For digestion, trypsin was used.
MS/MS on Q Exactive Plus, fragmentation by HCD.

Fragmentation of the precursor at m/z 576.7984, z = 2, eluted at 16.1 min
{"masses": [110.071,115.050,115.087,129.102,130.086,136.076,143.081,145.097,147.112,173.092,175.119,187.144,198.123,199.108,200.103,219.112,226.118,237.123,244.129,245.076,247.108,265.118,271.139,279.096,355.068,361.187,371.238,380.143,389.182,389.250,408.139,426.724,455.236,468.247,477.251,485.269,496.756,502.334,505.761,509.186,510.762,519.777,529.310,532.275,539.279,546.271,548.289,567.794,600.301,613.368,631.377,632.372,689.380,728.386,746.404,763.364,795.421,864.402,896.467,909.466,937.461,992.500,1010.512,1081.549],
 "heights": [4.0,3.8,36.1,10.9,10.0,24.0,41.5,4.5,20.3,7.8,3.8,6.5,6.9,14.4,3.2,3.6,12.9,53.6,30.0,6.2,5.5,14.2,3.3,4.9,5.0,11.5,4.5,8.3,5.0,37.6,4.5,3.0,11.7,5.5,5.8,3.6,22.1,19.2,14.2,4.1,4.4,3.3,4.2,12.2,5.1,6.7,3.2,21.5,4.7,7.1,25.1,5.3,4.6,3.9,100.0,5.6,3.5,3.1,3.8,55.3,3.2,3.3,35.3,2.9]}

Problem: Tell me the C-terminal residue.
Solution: K, lysine.

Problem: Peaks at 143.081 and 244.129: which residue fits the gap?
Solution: For a gap of 101.048, the match is threonine (T), with residue mass 101.048.

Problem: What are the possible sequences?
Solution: AATYDEIK(+114.04)K (0.99)

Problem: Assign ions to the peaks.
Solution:
147.112,y1
389.250,y2
502.334,y3
631.377,y4
746.404,y5
909.466,y6
455.236,y6++
1010.512,y7
505.761,y7++
1081.549,y8
143.081,b2
244.129,b3
129.102,y1-H2O
130.086,y1-NH3
371.238,y2-H2O
613.368,y4-H2O
728.386,y5-H2O
992.500,y7-H2O
496.756,y7-H2O++
532.275,y8-H2O++
226.118,b3-H2O
389.182,b4-H2O
115.087,a2
567.794,prec-H2O++
145.097,int AT-CO
173.092,int AT
237.123,int TY-CO
245.076,int DE
247.108,int TY-H2O
265.118,int TY
279.096,int YD
380.143,int TYD
408.139,int YDE
485.269,int EIK(+114.04)
509.186,int TYDE
600.301,int DEIK(+114.04)
136.076,imm Y

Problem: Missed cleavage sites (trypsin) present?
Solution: None present.

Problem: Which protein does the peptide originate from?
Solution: Glyceraldehyde-3-phosphate dehydrogenase GAPC2, cytosolic (GAPC2, Q9FX54), residues 256 to 264 (not unique: other genes encoding it, 4).

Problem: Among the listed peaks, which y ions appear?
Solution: y1, y2, y3, y4, y5, y6, y7 and y8.

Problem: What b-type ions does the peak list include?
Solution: b2 and b3.